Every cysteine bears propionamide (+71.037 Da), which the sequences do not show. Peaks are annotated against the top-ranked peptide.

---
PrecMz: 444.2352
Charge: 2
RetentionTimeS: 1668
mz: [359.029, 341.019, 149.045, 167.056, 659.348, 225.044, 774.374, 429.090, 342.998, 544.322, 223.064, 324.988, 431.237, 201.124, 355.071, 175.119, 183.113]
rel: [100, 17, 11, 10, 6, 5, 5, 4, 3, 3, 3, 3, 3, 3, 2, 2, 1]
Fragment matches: y1 at 175.12 | a2 at 201.12 | y4 at 431.24 | y5 at 544.32 | y6 at 659.35 | y7 at 774.37
Best hit: LDN[+0.9840]LNAAR [0.90]
Mods: deamidation on N3
Calculated mass: 886.4508 Da
Mass error: +5.6 ppm
Bond coverage: 5 of 7
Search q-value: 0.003
Precursor neutral mass: 886.456 Da
Residues whose order the peaks leave open: N5-A7

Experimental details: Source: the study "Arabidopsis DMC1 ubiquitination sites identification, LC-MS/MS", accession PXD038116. Conditions of this sample: organism: Arabidopsis thaliana; material: recombinant DMC1 protein purified from Escherichia coli; treatment: in vitro ubiquitination assay. Cleaved with trypsin. The mass spectrometer used for acquisition was Orbitrap Fusion Lumos.